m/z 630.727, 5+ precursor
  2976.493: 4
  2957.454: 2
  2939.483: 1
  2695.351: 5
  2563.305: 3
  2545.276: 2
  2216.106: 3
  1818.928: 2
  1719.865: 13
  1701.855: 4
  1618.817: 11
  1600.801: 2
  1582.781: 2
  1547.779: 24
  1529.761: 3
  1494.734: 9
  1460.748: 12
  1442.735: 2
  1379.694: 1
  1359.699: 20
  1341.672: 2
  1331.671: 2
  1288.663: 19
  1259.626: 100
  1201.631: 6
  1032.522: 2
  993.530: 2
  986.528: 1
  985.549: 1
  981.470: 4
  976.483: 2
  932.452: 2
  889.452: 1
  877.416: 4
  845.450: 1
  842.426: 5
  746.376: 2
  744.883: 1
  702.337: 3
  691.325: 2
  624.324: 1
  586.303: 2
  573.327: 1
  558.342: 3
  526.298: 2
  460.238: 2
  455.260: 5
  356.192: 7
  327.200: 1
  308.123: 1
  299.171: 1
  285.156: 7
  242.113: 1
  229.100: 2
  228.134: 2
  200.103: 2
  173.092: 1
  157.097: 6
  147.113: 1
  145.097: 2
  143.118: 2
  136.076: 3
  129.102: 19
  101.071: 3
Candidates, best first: {"GVQAVMGYKPGSGVVTASTASSENGAGKPWKK": "99%"}
Mods: none; Intensity explained: 53%; Bonds covered: 16 of 31; Taxon: Homo sapiens; Observed mass: 3148.599 Da; Order not shown by the fragments: G1-V2, G7-V14, S22-E23, N24-K28, P29-K31
Assignments:
* 101.07 = immonium Q
* 129.10 = a2+
* 136.08 = immonium Y
* 145.10 = int TA-CO
* 147.11 = y1+
* 157.10 = b2+
* 173.09 = int TA
* 200.10 = int QA
* 228.13 = int VQ
* 242.11 = int PGS
* 285.16 = b3+
* 299.17 = int VQA
* 356.19 = b4+
* 455.26 = b5+
* 558.34 = y4+
* 586.30 = b6+
* 985.55 = y9+
* 1201.63 = y11+
* 1288.66 = y12+
* 1331.67 = b14+
* 1359.70 = y13+
* 1442.74 = y14-H2O+
* 1460.75 = y14+
* 1529.76 = y15-H2O+
* 1547.78 = y15+
* 1600.80 = y16-H2O+
* 1618.82 = y16+
* 1701.86 = y17-H2O+
* 1719.87 = y17+
* 1818.93 = y18+
* 2695.35 = y27+
* 2976.49 = y30-NH3+

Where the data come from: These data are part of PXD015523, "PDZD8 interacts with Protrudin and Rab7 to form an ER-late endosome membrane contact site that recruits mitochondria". This sample is of Homo sapiens origin. Experimental condition: strain: HCT116; material: cells; treatment: DSP crosslinking; extract: immunoprecipitation, on-bead tryptic digest. Proteolysis: trypsin. MS instrument: Q Exactive Plus. Multiply charged fragments may be listed at their singly charged m/z, since the data were charge-deconvoluted.